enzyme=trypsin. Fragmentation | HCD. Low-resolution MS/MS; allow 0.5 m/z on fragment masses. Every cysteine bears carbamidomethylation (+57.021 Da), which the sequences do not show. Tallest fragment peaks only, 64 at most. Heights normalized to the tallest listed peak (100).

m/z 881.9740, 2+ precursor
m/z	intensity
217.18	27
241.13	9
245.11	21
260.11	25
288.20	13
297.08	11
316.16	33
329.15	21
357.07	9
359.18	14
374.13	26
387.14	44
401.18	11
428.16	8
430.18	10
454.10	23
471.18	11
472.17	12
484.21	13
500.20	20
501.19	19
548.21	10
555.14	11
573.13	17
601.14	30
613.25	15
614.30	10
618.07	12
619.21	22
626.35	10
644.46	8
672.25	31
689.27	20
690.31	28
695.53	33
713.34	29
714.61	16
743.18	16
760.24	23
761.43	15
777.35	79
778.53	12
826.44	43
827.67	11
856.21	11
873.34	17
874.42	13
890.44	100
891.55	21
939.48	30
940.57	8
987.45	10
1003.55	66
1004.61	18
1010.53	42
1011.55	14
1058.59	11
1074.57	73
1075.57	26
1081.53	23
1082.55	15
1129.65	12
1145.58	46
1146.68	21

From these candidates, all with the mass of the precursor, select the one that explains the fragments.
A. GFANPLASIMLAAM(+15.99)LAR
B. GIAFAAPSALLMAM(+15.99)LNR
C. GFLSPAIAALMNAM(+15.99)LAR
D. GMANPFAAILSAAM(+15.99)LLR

Answer: D
The number of matched b and y ions is 2 for A, 1 for B, 2 for C and 19 for D.

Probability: 99%
Annotation:
mz,ion
260.11,b(3)
288.20,y(2)
357.07,b(4)-17
374.13,b(4)
401.18,y(3)
454.10,b(5)-17
471.18,b(5)
548.21,y(4)
601.14,b(6)-17
618.07,b(6)
619.21,y(5)
672.25,b(7)-17 or y(6)-18
689.27,b(7)
690.31,y(6)
695.53,y(13)^2+
760.24,b(8)
777.35,y(7)
778.53,y(7) isotope
873.34,b(9)
890.44,y(8)
891.55,y(8) isotope
1003.55,y(9)
1004.61,y(9) isotope
1074.57,y(10)
1075.57,y(10) isotope
1145.58,y(11)
1146.68,y(11) isotope